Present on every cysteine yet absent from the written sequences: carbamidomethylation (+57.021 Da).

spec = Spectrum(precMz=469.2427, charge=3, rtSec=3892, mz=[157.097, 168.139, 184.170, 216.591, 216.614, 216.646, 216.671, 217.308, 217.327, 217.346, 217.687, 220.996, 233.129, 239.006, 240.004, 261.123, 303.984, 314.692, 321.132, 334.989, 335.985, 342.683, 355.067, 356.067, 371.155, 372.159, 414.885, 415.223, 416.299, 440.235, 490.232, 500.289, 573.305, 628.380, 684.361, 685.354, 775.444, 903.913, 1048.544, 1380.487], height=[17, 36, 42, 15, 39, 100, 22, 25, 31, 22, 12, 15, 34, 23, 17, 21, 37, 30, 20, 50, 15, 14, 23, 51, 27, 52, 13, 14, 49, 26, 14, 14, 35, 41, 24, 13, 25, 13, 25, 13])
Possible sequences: {"YPPSADFPDLRK": "85%"}
Chemical formula: C65H96N16O19
Theoretical neutral mass: 1404.7038 Da
Intensity explained: 28%
Cleavages seen: 6 of 11
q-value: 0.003
Cleavage: one end was not made by the enzyme
Residues the ladder does not order: S4-D6, P8-D9, L10-K12
Fragment ions: 416.30 is y3; 628.38 is y5; 314.69 is y5^2; 775.44 is y6; 1048.54 is y9; 573.31 is y10^2; 414.89 is y11^3; 261.12 is b2; 233.13 is a2; 371.16 is int(PSAD); 415.22 is y11^3 13C

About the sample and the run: Sampled organism(s): Danio rerio. Recorded for this sample: material: photoreceptor outer segments (retina); genotype: bbs1 knockout; time: adult, 5 months; extract: sucrose gradient enriched outer segments. The protease here was trypsin. Mass spectrometer: Q Exactive HF. Fragmentation method: HCD.